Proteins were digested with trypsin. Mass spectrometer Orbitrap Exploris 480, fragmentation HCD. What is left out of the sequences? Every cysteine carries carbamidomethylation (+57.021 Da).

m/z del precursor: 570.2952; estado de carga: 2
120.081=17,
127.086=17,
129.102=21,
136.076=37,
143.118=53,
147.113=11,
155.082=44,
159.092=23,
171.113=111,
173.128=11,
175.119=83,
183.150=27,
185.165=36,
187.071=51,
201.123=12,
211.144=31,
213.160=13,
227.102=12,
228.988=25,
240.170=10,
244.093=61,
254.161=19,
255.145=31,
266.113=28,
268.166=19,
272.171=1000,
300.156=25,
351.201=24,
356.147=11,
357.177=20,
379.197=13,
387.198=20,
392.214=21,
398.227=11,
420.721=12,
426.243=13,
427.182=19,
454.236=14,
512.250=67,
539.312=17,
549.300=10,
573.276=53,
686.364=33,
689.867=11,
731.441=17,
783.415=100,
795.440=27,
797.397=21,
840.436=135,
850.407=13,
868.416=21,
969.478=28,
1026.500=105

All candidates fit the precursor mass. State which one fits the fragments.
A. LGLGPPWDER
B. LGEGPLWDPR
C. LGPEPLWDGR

LGEGPLWDPR, candidate B.

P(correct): 0.99
Peak labels:
ion	m/z
y1	175.119
y2	272.171
y3	387.198
y4	573.276
y5	686.364
y6	783.415
y6++	392.214
y7	840.436
y7++	420.721
y8	969.478
y9	1026.500
b2	171.113
b3	300.156
b4	357.177
b8	868.416
y2-H2O	254.161
y2-NH3	255.145
b6-H2O	549.300
b8-H2O	850.407
a2	143.118
int GP-CO	127.086
int GP	155.082
int PL-CO	183.150
int GE	187.071
int PL	211.144
int GEG	244.093
int GPL	268.166
int PLWD	512.250
W immonium	159.092